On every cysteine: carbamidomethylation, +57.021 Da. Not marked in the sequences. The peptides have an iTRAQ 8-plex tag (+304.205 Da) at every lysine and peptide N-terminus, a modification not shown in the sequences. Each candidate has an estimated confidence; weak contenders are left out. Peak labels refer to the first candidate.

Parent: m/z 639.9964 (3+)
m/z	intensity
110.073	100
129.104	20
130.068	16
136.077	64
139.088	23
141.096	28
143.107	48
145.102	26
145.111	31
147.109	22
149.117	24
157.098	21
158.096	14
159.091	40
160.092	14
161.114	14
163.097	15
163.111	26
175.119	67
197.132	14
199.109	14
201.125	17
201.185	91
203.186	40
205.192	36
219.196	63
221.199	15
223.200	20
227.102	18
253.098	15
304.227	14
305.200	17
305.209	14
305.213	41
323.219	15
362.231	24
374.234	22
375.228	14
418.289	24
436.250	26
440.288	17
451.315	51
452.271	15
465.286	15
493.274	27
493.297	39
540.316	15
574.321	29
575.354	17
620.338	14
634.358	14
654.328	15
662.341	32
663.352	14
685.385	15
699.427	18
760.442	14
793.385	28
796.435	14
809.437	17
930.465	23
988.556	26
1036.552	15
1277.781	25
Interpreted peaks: y1 +R at 175.12 | y6 at 662.34 | y7 +M at 793.39 | b1 +M at 436.25 | b2 +G at 493.27 | b5 +PLG at 760.44 | b7 +LD at 988.56 | a2 at 465.29 | Imm-H at 110.07 | tag ion at 305.21
Ranked matches: {"MGPLGLDHMASSIER": "very high, 99%"}
Mods: only the fixed ones; Calculated monoisotopic mass: 1916.9755 Da; Mass error: -4.2 ppm; Matched intensity: 23%; Bond coverage: 7 of 14; Taxon: Felis catus; Order not fixed by the main ion series: P3-G5, L6-D7, A10-E14

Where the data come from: Species sampled: Felis catus. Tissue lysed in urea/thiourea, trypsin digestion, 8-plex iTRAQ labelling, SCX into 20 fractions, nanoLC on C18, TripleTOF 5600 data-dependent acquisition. Experimental condition: time: 7 days post-infection. enzyme=trypsin. MS used: TripleTOF 5600.